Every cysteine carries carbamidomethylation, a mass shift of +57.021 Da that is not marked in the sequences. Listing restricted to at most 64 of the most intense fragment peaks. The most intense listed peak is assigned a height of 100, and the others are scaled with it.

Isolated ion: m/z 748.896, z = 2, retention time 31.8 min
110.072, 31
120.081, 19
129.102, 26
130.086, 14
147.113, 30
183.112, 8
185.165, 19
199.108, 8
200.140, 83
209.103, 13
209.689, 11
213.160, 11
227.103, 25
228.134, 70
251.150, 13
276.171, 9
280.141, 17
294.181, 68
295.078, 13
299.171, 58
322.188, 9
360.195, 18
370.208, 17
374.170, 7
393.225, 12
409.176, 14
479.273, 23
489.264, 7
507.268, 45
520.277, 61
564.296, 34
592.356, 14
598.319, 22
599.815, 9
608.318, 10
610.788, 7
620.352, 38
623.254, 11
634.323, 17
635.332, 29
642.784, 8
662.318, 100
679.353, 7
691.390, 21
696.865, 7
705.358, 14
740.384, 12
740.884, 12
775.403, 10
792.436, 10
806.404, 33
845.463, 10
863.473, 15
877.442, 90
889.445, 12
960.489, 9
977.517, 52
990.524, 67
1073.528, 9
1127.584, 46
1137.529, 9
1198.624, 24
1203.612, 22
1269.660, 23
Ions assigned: 147.11 y1, 294.18 y2, 520.28 y4, 634.32 y5, 705.36 y6, 806.40 y7, 877.44 y8, 990.52 y9, 1127.58 y10, 564.30 y10²⁺, 1198.62 y11, 599.82 y11²⁺, 1269.66 y12, 635.33 y12²⁺, 228.13 b2, 299.17 b3, 370.21 b4, 507.27 b5, 620.35 b6, 691.39 b7, 792.44 b8, 863.47 b9, 977.52 b10, 489.26 b10²⁺, 1203.61 b12, 129.10 y1-H2O, 130.09 y1-NH3, 276.17 y2-H2O, 775.40 b8-NH3, 845.46 b9-H2O, 960.49 b10-NH3, 200.14 a2, 479.27 a5, 592.36 a6, 740.38 prec-NH3²⁺, 199.11 int(PE-CO), 209.10 int(AH), 227.10 int(PE), 251.15 int(HL), 280.14 int(AAH), 322.19 int(AHL), 374.17 int(PEF), 393.23 int(IAAH), 110.07 immonium H, 120.08 immonium F, 740.88 prec-NH3²⁺ isotope
ID: NIAAHLATANPEFK
P(correct): 0.99
Modified residues: none | Theoretical neutral mass: 1495.7783 Da | Matched intensity: 81% | Cleavages seen: 11 of 13 | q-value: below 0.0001 | Organism: Cupriavidus necator | Order not fixed by the main ion series: N1-I2, P11-E12

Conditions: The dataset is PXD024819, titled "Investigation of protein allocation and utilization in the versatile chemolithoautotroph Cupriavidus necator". The specimen is from Cupriavidus necator H16. Conditions of this sample: strain: H16 (DSM 428); genome: GCA_000009285.2; material: whole cells; setting: chemostat steady state; medium: minimal medium, ammonium limitation (fructose carbon source); dilution rate: 0.25 per hour. Enzymatic digestion was performed using trypsin. Fragmentation by HCD; spectra measured on Q Exactive HF.